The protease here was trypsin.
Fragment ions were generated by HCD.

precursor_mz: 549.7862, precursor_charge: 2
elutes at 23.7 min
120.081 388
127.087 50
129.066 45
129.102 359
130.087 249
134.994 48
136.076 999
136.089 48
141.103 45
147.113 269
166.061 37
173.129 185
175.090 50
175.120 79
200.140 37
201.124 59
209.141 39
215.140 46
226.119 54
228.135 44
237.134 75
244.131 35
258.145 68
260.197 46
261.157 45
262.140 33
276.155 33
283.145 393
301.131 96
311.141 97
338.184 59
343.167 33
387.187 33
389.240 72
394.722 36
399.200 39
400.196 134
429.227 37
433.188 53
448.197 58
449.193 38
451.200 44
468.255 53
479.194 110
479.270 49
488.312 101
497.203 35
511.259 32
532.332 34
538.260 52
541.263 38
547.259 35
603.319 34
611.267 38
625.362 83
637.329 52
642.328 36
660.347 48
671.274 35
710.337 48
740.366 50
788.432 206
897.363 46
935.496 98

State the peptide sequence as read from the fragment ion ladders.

The uncharged mass of the precursor at m/z 549.7862 (2+) is 1097.558 Da.

y ions in order from the C-terminus, measured from water plus a proton (19.018):
y1 147.113: +128.095 = K
y2 276.155: +129.042 = E
y3 389.240: +113.085 = L/I
y4 488.312: +99.072 = V
y5 625.362: +137.050 = H
y6 788.432: +163.070 = Y
y7 935.496: +147.064 = F
Mass difference, last y ion to MH+: 163.07 = Y

The b series is read from the N-terminus and starts from a proton (1.007):
b2 311.141: +310.134 = tentatively F + Y, order unknown
b4 611.267: +300.126 = tentatively H + Y, or N + W, order unknown
b5 710.337: +99.070 = V
Beyond the last b ion, up to the whole peptide (MH+, less water): 370.22 = an unassigned stretch

The matching sequence is YFYHVLEK, which has a calculated mass of 1097.555 Da. Telling L from I takes more than these masses.

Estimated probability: 99%
Identified fragments: F immonium = 120.08 | y(1)-18 = 129.10 | y(1)-17 = 130.09 | Y immonium = 136.08 | y(1) = 147.11 | int HV-28 = 209.14 | int HV = 237.13 | y(2)-18 = 258.15 | y(2) = 276.16 | a(2) = 283.15 | int YH = 301.13 | b(2) = 311.14 | y(3) = 389.24 | y(6)^2 = 394.72 | int FYH = 448.20 | y(7)^2 = 468.26 | y(4) = 488.31 | precursor-17^2 = 541.26 | b(4) = 611.27 | y(5) = 625.36 | b(5) = 710.34 | y(6) = 788.43 | y(7) = 935.50